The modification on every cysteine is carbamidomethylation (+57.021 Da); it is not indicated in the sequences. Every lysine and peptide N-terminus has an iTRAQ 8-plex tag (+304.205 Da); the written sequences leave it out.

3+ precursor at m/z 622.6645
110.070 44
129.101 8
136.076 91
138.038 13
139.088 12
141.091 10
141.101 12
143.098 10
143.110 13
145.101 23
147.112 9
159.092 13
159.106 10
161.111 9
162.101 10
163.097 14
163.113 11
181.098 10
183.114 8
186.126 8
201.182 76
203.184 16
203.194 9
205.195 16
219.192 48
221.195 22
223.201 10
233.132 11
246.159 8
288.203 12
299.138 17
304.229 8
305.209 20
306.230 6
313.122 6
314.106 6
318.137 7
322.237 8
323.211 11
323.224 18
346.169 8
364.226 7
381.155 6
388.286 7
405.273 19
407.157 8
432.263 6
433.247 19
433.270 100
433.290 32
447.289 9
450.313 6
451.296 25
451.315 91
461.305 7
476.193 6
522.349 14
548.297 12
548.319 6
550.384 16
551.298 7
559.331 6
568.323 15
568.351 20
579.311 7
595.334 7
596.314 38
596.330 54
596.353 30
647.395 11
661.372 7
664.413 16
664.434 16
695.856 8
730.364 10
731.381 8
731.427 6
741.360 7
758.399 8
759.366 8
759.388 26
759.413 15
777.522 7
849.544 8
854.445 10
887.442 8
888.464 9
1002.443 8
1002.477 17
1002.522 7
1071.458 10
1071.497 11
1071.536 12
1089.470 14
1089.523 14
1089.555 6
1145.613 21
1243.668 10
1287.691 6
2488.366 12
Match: QYYQDSLNVK
Confidence in the match: 99%
PTMs: only the fixed ones
Molecular formula: C70[13C]14H132N20[15N]2O25
Monoisotopic mass: 1865.0144 Da
Error: -22.9 ppm
Cleavages seen: 9 of 9
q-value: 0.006
Measured neutral mass: 1864.972 Da
Identified fragments:
136.08: Y immonium
305.21: tag ion
405.27: a1
407.16: internal YQD
433.27: b1
451.32: y1
550.38: y2
568.35: a2
579.31: b2-NH3
596.33: b2
647.40: y3-NH3
664.43: y3
731.38: a3
741.36: b3-H2O
759.39: b3
777.52: y4
887.44: b4
1002.48: b5
1071.50: b6-H2O
1089.52: b6

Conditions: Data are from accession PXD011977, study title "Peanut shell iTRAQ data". The material is from Arachis hypogaea. Experimental condition: run type: fraction series; material: shell; extract: high-pH reversed-phase peptide fraction; itraq channels: mixed treatment conditions. The protease used was trypsin. Spectrometer: TripleTOF 5600.